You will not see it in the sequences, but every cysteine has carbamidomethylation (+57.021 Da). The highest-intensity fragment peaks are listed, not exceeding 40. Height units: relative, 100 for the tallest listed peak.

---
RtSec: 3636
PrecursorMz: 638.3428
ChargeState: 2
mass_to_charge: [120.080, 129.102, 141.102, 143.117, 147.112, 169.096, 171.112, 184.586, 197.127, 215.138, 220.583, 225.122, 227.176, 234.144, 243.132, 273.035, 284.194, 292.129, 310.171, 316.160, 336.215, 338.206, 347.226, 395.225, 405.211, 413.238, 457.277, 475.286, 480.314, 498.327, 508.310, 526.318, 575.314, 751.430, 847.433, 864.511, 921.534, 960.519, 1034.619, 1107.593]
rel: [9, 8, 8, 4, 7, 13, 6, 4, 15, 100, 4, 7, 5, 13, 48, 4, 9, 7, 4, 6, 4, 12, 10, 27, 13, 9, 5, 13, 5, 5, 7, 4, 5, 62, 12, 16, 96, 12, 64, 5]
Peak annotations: {"120.08": "imm F", "129.10": "y1-H2O", "141.10": "a2", "147.11": "y1", "169.10": "b2", "310.17": "y2", "316.16": "b3", "847.43": "y7", "960.52": "y8", "1107.59": "y9"}
Putative IDs:
1) APFIATFFAYK: highly likely, 90%
Modified residues: none; Chemical formula: C66H90N12O14; Theoretical neutral mass: 1274.6699 Da; Precursor error: +0.9 ppm; Bonds covered: 5 of 10; Source protein: N-terminal acetyltransferase B complex subunit NAA25 homolog (cra-1, Q21986); Position in protein: 314-324; Observed mass: 1274.671 Da

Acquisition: Taxon: Caenorhabditis elegans. The sample: material: embryos; treatment: heat stress (26 °C); extract: GFP-Trap immunoprecipitation. Proteolysis: trypsin. Note that the data were acquired on Orbitrap Exploris 480 with HCD fragmentation.